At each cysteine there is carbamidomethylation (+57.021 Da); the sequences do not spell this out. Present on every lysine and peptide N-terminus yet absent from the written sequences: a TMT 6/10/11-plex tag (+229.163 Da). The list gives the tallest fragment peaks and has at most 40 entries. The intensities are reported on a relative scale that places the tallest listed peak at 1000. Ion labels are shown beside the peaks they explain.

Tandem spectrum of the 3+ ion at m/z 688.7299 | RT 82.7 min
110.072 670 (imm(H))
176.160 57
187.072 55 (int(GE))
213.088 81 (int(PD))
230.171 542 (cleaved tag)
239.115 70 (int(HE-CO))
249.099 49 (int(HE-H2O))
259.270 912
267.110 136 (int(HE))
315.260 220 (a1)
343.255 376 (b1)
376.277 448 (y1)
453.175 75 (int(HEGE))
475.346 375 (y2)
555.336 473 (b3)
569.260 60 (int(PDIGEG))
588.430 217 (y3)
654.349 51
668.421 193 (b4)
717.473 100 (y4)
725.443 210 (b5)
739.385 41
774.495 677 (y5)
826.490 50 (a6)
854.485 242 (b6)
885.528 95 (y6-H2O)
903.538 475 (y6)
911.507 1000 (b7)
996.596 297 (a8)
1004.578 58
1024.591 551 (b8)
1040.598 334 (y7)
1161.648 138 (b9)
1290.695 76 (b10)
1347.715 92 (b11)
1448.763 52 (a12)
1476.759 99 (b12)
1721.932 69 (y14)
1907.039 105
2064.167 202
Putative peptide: LPDIGEGIHEGEIVK [99%]
PTMs: only the fixed ones
Share of listed intensity explained: 86%
Backbone bonds with an ion: 13 of 14
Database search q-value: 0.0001
Organism: Bacillus subtilis
Precursor neutral mass: 2063.168 Da
Order not shown by the fragments: P2-D3

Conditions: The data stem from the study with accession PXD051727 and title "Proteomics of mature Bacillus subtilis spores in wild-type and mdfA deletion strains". The sample was taken from Bacillus subtilis PY79. Digest: trypsin. For these measurements the instrument was Orbitrap Fusion.